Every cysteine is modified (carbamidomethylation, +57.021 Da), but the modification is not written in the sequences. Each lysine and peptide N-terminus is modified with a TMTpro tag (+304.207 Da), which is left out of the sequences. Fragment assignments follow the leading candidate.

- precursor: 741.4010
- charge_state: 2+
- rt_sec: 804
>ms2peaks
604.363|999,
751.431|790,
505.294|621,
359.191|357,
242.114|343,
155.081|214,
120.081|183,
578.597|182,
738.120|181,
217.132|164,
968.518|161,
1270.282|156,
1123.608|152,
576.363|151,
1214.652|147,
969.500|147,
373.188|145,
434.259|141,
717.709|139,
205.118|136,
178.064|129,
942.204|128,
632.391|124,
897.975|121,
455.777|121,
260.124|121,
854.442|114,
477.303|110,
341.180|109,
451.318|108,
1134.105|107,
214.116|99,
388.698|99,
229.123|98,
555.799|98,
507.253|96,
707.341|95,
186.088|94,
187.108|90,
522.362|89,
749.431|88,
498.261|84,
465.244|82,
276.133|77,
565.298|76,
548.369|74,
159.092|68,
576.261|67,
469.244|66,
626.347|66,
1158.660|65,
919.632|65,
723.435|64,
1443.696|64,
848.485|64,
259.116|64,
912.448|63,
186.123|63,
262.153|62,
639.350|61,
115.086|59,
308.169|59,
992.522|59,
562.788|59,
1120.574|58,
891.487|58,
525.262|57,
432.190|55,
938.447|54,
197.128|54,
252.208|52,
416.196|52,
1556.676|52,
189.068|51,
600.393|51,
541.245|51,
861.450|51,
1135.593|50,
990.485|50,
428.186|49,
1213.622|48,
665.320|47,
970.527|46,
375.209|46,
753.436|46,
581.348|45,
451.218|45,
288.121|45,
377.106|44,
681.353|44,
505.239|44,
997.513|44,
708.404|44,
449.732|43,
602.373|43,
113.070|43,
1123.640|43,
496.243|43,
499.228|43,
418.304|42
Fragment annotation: 604.363: b3; 751.431: b4; 505.294: b2; 359.191: y4; 242.114: int(PGS); 120.081: imm F; 1123.608: b7; 576.363: a3; 373.188: int(PFQ); 434.259: b1; 205.118: y2; 477.303: a2; 341.180: y4-H2O; 187.108: y2-H2O; 469.244: y5-H2O; 723.435: a4; 848.485: b5
Likeliest peptide: EAVFPFQPGSV
Estimated confidence: near certain
Mods: only the fixed ones; Formula: C64[13C]7H105N13[15N]2O19; Theoretical neutral mass: 1480.7887 Da; Mass error: -0.8 ppm; Matched intensity: 41%; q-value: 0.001; Observed mass: 1480.787 Da; Peptide ends: one end was not made by the enzyme; Residues whose order the peaks leave open: F6-Q7, P8-G9, S10-V11

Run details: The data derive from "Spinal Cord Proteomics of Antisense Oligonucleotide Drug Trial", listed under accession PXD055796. Taxonomy: Homo sapiens. Recorded for this sample: run type: fraction series; material: spinal cord tissue; extract: high-pH reversed-phase peptide fraction; fraction: 87. For digestion, trypsin was used. Measured on Orbitrap Astral (HCD).